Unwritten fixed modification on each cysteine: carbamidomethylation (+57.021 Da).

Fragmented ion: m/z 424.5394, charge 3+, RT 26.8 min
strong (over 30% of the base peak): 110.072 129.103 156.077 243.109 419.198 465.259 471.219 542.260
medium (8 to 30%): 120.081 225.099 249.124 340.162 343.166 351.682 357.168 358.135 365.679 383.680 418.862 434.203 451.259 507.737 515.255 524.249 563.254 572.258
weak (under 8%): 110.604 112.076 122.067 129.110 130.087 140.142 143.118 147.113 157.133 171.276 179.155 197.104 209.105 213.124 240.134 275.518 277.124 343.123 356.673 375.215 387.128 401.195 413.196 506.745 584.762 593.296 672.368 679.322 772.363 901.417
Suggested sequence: KEFTSHALDSH
Est. probability: 99%
Chemical formula: C55H82N16O19; Intensity explained: 71%; Protein match: tRNA (guanine(6)-N(2))-methyltransferase THUMP3 (THUMPD3, Q9BV44); Location: 173-183; Observed mass: 1270.596 Da; Stretches of unproven order: none
Fragment annotation: 110.072 -> immonium H, 156.077 -> y(1), 243.109 -> y(2), 542.260 -> y(5), 419.198 -> p-17(3+)+i, 471.219 -> y(4), 225.099 -> y(2)-18, 507.737 -> y(9)(2+), 418.862 -> p-17(3+), 357.168 -> b(6)-17(2+), 249.124 -> int. FT, 365.679 -> b(6)(2+), 340.162 -> y(6)(2+), 563.254 -> y(10)-18(2+), 524.249 -> y(5)-18, 358.135 -> y(3), 120.081 -> immonium F, 515.255 -> b(9)(2+), 383.680 -> y(7)(2+), 434.203 -> y(8)(2+), 572.258 -> y(10)(2+), 506.745 -> b(9)-17(2+), 593.296 -> b(5), 356.673 -> b(6)-18(2+), 209.105 -> int. HA, 401.195 -> b(7)(2+), 679.322 -> y(6), 240.134 -> b(2)-18

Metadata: Sample source (organism): Homo sapiens. The experiment used HCD for fragmentation.